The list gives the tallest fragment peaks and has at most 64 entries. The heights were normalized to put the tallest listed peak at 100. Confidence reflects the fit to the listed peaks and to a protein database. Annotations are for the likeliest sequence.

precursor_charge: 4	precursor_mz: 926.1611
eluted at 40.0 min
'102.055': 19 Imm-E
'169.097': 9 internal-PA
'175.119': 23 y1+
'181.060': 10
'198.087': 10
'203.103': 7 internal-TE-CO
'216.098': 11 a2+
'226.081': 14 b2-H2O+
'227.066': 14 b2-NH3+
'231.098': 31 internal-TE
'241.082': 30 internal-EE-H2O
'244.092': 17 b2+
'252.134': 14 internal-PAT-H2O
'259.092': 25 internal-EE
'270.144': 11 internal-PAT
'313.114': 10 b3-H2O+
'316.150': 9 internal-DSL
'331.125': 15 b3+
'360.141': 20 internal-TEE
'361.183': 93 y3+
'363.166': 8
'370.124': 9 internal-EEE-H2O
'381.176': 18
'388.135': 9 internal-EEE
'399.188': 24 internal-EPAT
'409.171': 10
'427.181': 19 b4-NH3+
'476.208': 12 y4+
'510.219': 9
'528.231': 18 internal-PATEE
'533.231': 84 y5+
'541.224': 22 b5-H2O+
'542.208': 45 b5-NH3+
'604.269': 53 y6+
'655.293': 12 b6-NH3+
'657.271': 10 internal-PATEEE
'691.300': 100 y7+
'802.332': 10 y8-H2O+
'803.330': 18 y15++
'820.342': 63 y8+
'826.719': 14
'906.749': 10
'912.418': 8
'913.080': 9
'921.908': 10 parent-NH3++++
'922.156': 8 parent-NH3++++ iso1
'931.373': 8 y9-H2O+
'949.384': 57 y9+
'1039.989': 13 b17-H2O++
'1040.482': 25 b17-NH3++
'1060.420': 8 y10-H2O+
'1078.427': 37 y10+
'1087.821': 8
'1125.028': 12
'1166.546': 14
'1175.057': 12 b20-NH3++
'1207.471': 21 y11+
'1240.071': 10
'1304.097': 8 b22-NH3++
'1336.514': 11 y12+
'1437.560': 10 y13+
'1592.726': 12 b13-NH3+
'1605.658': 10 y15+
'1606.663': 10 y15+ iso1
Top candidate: QDSLDIYNERDLFKTEEPATEEEEESAGDGER 0.90
Mods: none
Elemental formula: C153H233N41O66
Calculated mass: 3700.6136 Da
Mass error: +0.4 ppm
Matched intensity: 88%
Bonds covered: 15 of 31
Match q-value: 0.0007
Protein match: Striatin-interacting protein 2 (STRIP2, Q9ULQ0)
Position in protein: 352-383
Measured neutral mass: 3700.615 Da
Order not fixed by the main ion series: Q1-D2, L4-E17, P18-A19, G30-E31

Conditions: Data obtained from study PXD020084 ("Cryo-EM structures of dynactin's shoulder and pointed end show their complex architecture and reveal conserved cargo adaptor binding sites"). Sample organism: Homo sapiens. Sample conditions: run type: fraction series; material: purified dynactin complex from brain; treatment: BS3 crosslinking; dose: 1.5 mM BS3; time: 2 hours crosslinking at 4 °C; extract: peptide size exclusion crosslink enrichment; fraction: SEC fraction 9. The protease used was trypsin. For these measurements the instrument was Orbitrap Fusion Lumos.